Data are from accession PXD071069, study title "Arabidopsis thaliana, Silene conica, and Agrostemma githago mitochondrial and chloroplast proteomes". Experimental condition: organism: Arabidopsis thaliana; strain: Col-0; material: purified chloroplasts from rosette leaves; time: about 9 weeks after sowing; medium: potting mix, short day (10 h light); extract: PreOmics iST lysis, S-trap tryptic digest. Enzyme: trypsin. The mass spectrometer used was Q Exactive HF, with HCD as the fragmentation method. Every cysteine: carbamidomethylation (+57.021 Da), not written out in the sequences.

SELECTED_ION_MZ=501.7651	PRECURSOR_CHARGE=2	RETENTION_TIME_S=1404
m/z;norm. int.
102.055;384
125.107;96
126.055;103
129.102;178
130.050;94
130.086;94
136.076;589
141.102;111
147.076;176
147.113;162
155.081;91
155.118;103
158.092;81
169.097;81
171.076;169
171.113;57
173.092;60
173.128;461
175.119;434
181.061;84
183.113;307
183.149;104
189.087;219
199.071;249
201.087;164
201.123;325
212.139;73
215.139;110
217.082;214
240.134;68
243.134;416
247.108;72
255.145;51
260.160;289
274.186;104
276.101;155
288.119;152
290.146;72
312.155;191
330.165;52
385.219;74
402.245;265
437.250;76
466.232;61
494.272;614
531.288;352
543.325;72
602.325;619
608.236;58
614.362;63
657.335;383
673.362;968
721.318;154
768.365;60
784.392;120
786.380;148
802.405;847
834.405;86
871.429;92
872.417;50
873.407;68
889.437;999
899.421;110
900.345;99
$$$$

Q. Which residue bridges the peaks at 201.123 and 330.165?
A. A residue mass of 129.043, that of glutamate (E), matches the observed gap of 129.042.

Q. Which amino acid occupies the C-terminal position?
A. Arginine, R.

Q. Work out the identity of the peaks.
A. 175.119: y1; 402.245: y3; 531.288: y4; 602.325: y5; 673.362: y6; 802.405: y7; 889.437: y8; 201.123: b2; 330.165: b3; 158.092: y1-NH3; 385.219: y3-NH3; 784.392: y7-H2O; 871.429: y8-H2O; 872.417: y8-NH3; 183.113: b2-H2O; 312.155: b3-H2O; 173.128: a2; 173.092: int(EA-CO); 201.087: int(EA); 288.119: int(SEA); 102.055: E immonium

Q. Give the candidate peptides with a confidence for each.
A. LSEAAENLR, confident
Probably co-isolated: ESEYGYVR (2+), giving 217.082: b2; 274.186: y2; 437.250: y3; 494.272: y4; 657.335: y5; 786.380: y6; 873.407: y7